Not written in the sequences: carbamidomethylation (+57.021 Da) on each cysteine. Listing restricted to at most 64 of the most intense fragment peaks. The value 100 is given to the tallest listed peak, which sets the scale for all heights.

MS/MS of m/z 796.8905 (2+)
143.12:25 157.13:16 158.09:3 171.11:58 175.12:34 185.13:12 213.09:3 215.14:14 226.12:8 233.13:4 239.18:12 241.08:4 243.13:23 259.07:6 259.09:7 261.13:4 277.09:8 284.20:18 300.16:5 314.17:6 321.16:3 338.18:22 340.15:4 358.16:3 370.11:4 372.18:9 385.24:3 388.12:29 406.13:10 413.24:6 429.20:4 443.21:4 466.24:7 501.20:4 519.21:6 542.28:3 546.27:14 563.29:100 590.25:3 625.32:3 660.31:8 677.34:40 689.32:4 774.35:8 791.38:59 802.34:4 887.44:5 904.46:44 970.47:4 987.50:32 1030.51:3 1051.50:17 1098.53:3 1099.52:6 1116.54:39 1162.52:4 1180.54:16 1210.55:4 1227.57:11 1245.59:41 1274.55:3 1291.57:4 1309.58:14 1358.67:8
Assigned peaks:
- 563.29: y4
- 791.38: y6
- 171.11: b2
- 904.46: y7
- 1245.59: y10-CH4SO
- 677.34: y5
- 1116.54: y9-CH4SO
- 175.12: y1
- 987.50: y8-CH4SO
- 388.12: internal-EEM[+15.9949]-H2O
- 143.12: a2
- 243.13: internal-IE
- 338.18: y2
- 284.20: b3
- 1051.50: y8
- 157.13: internal-AI-CO
- 1180.54: y9
- 1309.58: y10
- 546.27: y4-NH3
- 215.14: internal-IE-CO
- 185.13: internal-AI
- 406.13: internal-EEM[+15.9949]
- 372.18: internal-IEE
- 774.35: y6-NH3
- 660.31: y5-NH3
- 277.09: internal-EM[+15.9949]
- 1358.67: y11-CH4SO
- 226.12: internal-PQ
- 259.09: internal-EE
- 466.24: y3
- 314.17: internal-AIE
- 413.24: b4
- 259.07: internal-EM[+15.9949]-H2O
- 519.21: internal-IEEM[+15.9949]
- 887.44: y7-NH3
- 443.21: internal-AIEE
- 1162.52: y9-H2O
- 1291.57: y10-H2O
- 233.13: internal-M[+15.9949]L-CO
- 689.32: b6
- 261.13: internal-M[+15.9949]L
- 241.08: internal-EE-H2O
- 542.28: b5
- 385.24: a4
- 158.09: y1-NH3
- 625.32: b6-CH4SO
- 321.16: y2-NH3
Rank 1: VAIEEM[+15.9949]LNNPQYR
Est. probability: 99%
Competing matches: n/a
Elemental formula: C68H109N19O23S
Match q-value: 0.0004
Species: Spodoptera frugiperda
Measured neutral mass: 1591.766 Da
Order not fixed by the main ion series: V1-A2

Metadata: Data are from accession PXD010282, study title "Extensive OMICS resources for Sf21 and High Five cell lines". Species in the dataset: Spodoptera frugiperda and Trichoplusia ni. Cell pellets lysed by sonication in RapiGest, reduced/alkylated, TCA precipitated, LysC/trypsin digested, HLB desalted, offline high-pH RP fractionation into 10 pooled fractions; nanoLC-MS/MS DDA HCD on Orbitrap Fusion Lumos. Recorded for this sample: strain: Sf21; material: cells; extract: tryptic peptides, high pH reversed-phase prefractionated; method: MaxQuant Andromeda peak list, HCD FTMS. The digesting enzyme was trypsin. The software merged each recognised isotope cluster into one peak at charge 1.